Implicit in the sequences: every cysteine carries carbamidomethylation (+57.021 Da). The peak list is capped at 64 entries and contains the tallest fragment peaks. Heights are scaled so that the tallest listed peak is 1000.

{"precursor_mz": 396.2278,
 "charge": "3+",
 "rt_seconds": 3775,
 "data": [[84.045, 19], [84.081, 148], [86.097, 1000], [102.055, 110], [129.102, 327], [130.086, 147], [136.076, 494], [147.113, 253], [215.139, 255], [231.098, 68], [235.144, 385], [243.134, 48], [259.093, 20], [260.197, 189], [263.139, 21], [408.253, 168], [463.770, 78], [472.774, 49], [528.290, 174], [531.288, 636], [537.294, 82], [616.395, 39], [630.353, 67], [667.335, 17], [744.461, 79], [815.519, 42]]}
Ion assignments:
ion	m/z
y1+ +K	147.11
y2+ +L	260.20
y7+	744.46
y8++ +A	408.25
y9++ +E	472.77
y10++ +E	537.29
b2+ +LE	243.13
y1-H2O+	129.10
y1-NH3+	130.09
y9-H2O++	463.77
y10-H2O++	528.29
a2+	215.14
internal EE-CO	231.10
internal EE	259.09
Imm-E-H2O	84.05
Imm-K-NH3	84.08
Imm-L/I	86.10
Imm-E	102.06
Proposed peptide: LEEAGAKVELK, probability 99%
Mods: none
Monoisotopic mass: 1185.6605 Da
Precursor mass error: +0.9 ppm
Share of listed intensity explained: 65%
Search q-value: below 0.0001
Observed mass: 1185.662 Da
Order not fixed by the main ion series: G5-E9

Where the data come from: Species sampled: Pseudomonas putida KT2440. The digesting enzyme was trypsin. Spectra from LTQ Orbitrap XL.